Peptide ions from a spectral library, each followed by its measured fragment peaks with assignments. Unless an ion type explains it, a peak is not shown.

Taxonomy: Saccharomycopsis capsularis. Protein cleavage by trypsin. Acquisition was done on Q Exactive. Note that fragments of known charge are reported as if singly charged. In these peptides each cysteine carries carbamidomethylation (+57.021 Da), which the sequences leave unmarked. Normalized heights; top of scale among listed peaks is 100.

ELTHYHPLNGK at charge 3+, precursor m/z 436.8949
102.05 15 a1
110.07 97 Imm-H
129.10 100 y1-H2O
130.09 44 y1-NH3
136.08 14 Imm-Y
147.11 38 y1
186.12 16 y2-H2O
187.11 49 y2-NH3
204.13 24 y2
215.14 63 a2
225.12 7 b2-H2O
264.66 38 y5 2+
318.18 25 y3
325.19 6 internal-PLN
402.17 20 internal-THY
431.26 11 y4
463.23 16 b4-H2O
528.31 46 y5
626.29 10 b5-H2O
763.34 8 b6-H2O
Estimated probability: 99%

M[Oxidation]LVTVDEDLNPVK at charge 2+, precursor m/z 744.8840
102.05 3 Imm-E
129.10 34 y1-H2O
130.09 7 y1-NH3
147.11 15 y1
173.13 8 internal-VT-CO
183.11 4 internal-VT-H2O
197.13 26 b2-CH4SO
201.12 13 internal-VT
217.08 3 internal-DE-CO
229.12 4 internal-DL
229.15 6 y2-NH3
233.13 100 a2
245.08 4 internal-DE
246.18 3 y2
261.13 70 b2
296.20 30 b3-CH4SO
316.15 3 internal-TVD
342.18 5 b3-H2O
343.23 37 y3
360.10 5 internal-DED
360.19 79 b3
397.24 5 b4-CH4SO
440.25 5 y4-NH3
443.23 13 b4-H2O
457.28 9 y4
461.24 4 b4
570.36 13 y5
814.43 9 y7
929.45 30 y8
1028.51 13 y9
1129.56 48 y10
1228.63 14 y11
Estimated probability: 99%

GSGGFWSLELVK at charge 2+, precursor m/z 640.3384
117.07 15 a2
120.08 100 Imm-F
127.05 5 b2-H2O
129.10 25 y1-H2O
130.09 20 y1-NH3
145.06 12 b2
147.11 34 y1
159.09 37 Imm-W
173.13 16 internal-SL-CO
177.10 46 internal-GF-CO
184.07 17 b3-H2O
201.12 10 internal-SL
205.10 24 internal-GF
215.14 7 internal-LE-CO
241.09 5 b4-H2O
243.13 5 internal-LE
246.18 13 y2
259.11 18 b4
330.17 15 internal-SLE
359.27 12 y3
378.18 15 a5
388.16 14 b5-H2O
406.17 4 b5
429.24 8 y7-NH3 2+
443.25 11 internal-SLEL
470.30 8 y4-H2O
488.31 14 y4
601.39 13 y5
688.42 62 y6
874.50 46 y7
Estimated probability: 99%

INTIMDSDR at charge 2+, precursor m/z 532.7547
112.09 6 Imm-R-NH3
158.09 8 y1-NH3
175.12 60 y1
187.14 20 internal-TI-CO
197.13 7 internal-TI-H2O
200.14 13 a2
211.11 20 b2-NH3
215.14 11 internal-TI
216.10 15 internal-NT
228.13 47 b2
311.17 26 b3-H2O
329.18 17 b3
377.18 53 y3
492.20 24 y4
606.22 7 y5-NH3
623.24 100 y5
736.32 49 y6
837.37 52 y7
933.40 13 y8-H2O
934.39 14 y8-NH3
951.41 30 y8
Estimated probability: 99%